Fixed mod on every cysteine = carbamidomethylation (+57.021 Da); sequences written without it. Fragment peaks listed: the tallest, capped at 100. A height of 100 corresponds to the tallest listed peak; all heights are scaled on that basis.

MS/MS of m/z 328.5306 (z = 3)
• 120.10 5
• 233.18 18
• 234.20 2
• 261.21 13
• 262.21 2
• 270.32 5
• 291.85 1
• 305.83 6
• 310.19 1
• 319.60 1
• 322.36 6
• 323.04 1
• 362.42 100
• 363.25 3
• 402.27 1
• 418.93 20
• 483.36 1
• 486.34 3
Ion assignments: 270.32 is y4++, 305.83 is y5++, 362.42 is y6++, 418.93 is y7++, 261.21 is b2+, 233.18 is a2+
What it could be:
  FLLAHLNR (very strong)
Modified residues: none | Molecular formula: C46H74N14O10 | Calculated monoisotopic mass: 982.5712 Da | Matched intensity: 86% | Cleavages seen: 4 of 7 | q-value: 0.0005 | Residues the ladder does not order: H5-R8

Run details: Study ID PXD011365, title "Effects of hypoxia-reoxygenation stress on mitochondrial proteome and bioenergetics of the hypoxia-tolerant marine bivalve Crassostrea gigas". The sample derives from Magallana gigas. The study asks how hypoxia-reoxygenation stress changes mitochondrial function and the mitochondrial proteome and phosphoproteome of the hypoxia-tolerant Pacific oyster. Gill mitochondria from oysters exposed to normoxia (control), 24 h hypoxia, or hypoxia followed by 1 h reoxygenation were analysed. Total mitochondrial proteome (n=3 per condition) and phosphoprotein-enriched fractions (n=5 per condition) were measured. Conditions of this sample: material: gill mitochondria; extract: phosphoprotein-enriched mitochondrial proteins. Protease: trypsin. Low-resolution MS/MS; allow 0.5 m/z on fragment masses.